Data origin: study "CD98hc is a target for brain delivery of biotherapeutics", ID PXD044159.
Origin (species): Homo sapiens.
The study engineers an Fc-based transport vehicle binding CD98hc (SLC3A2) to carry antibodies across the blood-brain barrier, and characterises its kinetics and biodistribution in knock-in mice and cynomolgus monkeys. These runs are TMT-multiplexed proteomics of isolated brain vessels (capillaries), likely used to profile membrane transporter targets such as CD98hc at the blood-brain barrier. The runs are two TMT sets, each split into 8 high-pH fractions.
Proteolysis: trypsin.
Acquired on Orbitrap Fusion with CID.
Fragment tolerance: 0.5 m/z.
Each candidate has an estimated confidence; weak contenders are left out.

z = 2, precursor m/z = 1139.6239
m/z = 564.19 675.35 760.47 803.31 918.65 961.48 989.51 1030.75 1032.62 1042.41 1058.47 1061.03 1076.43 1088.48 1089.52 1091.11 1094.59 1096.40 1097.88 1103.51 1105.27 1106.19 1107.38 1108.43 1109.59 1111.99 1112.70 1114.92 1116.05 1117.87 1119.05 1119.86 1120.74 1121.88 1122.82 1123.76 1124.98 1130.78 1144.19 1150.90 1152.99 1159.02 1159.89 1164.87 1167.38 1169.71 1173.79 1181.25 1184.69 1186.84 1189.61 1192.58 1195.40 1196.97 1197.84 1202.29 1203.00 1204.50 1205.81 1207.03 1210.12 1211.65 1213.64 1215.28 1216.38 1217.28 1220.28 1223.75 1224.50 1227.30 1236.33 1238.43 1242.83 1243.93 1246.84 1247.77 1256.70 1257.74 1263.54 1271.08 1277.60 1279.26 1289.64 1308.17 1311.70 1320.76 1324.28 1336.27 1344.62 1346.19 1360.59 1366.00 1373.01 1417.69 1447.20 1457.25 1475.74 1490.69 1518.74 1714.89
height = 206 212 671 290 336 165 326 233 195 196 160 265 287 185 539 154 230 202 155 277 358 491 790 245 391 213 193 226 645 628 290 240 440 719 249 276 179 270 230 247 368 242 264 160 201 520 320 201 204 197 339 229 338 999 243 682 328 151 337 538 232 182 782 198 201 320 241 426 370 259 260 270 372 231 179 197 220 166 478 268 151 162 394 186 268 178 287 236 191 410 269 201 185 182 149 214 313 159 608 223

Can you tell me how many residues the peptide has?
The peptide has 18 residues.

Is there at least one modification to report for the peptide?
Yes. Mods: a TMT 6/10/11-plex tag on the N-terminus and a TMT 6/10/11-plex tag on K18.

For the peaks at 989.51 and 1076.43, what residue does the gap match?
The gap amounts to 86.92; the matching residue is serine (S) at residue mass 87.03.

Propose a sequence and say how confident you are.
(tmt)-GSTLSQWSLGNGTPVTSK(tmt) [confident, 99%]

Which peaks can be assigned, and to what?
y5 760.47, b13 1518.74, y9 1089.52, y11 1289.64, b9 1189.61, y7 918.65, b7 989.51, y12 1475.74, b6 803.31, b8 1076.43, parent-H2O++ 1130.78, b11 1360.59, b15 1714.89, b5 675.35, y3 564.19, y8 1032.62, b12 1417.69, a7 961.48, b8-H2O 1058.47, a13 1490.69

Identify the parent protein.
Endoplasmic reticulum metallopeptidase 1 (ERMP1, Q7Z2K6), residues 809 to 826.

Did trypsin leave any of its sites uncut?
No site was missed.

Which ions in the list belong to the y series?
y3, y5, y7, y8, y9, y11 and y12.

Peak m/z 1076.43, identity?
Peak at m/z 1076.43, assigned b8: the first 8 residues (GSTLSQWS), charge 1+.